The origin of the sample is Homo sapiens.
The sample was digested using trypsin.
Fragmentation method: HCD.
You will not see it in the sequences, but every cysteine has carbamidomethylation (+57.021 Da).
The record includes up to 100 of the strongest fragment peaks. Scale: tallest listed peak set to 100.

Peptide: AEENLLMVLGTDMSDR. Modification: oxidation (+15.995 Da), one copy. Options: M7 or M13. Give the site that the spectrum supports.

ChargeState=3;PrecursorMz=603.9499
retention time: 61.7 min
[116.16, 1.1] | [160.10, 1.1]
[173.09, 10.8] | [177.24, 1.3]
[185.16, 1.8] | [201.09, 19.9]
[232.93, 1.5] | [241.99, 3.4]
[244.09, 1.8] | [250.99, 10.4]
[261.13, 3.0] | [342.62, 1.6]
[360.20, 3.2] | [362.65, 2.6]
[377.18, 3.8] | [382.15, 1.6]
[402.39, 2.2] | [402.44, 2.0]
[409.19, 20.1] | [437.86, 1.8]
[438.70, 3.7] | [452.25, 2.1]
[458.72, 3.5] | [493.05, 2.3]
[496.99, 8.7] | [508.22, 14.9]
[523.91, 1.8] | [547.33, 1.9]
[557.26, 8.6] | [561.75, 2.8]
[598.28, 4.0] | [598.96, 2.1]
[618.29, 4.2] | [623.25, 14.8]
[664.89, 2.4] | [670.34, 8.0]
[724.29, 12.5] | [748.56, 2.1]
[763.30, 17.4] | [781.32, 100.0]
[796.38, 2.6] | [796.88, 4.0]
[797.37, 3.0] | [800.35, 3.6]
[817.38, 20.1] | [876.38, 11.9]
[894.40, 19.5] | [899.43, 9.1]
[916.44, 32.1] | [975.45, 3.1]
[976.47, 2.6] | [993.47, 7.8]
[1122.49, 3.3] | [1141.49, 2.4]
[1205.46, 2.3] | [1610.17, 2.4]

The site that agrees with y7 at 781.32, b7 at 817.38 and b8 at 916.44 is M7 and not M13. M7 is the site: AEENLLM(ox)VLGTDMSDR.

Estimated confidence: 0.99
Interpreted peaks:
| m/z | ion |
|---|---|
| 377.18 | y3 |
| 508.22 | y4 |
| 623.25 | y5 |
| 724.29 | y6 |
| 362.65 | y6^2 |
| 781.32 | y7 |
| 894.40 | y8 |
| 993.47 | y9 |
| 201.09 | b2 |
| 557.26 | b5 |
| 670.34 | b6 |
| 817.38 | b7 |
| 916.44 | b8 |
| 763.30 | y7-18 |
| 382.15 | y7-18^2 |
| 876.38 | y8-18 |
| 438.70 | y8-18^2 |
| 975.45 | y9-18 |
| 1122.49 | y10-18 |
| 561.75 | y10-18^2 |
| 618.29 | y11-18^2 |
| 796.38 | y14-18^2 |
| 800.35 | b7-17 |
| 173.09 | a2 |
| 244.09 | internal EN |
| 261.13 | internal LM(ox) |
| 360.20 | internal LM(ox)V |
| 796.88 | y14-18^2 iso1 |